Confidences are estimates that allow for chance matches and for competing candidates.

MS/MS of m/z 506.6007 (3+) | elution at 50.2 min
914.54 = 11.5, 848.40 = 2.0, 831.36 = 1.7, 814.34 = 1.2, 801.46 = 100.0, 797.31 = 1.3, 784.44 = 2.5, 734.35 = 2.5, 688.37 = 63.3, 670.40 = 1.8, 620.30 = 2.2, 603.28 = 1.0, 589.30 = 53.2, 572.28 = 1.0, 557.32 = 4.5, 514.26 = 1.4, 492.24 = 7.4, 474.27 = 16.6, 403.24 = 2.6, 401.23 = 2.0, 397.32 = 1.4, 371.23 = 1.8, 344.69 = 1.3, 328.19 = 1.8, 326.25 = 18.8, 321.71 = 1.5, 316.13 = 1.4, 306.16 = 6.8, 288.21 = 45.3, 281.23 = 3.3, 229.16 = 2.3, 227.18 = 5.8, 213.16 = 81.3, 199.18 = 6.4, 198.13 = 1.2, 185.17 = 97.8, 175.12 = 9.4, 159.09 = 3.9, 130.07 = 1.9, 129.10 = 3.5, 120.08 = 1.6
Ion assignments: 175.12 [y1], 306.16 [y2], 492.24 [y3], 620.30 [y4], 734.35 [y5], 848.40 [y6], 371.23 [b3], 557.32 [b4], 670.40 [b5], 784.44 [b6], 603.28 [y4-17], 831.36 [y6-17], 159.09 [immonium W]
Leading candidate: KLEWINNQWMR, probability 90%
Mods: none; Formula: C69H104N20O17S; Precursor mass error: +12.7 ppm; Share of listed intensity explained: 8%; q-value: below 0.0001

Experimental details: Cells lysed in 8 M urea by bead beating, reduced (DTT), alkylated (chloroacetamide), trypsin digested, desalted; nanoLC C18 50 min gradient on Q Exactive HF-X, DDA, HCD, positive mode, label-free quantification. Enzyme: trypsin. Instrument used: Q Exactive HF-X. Fragmentation used: HCD.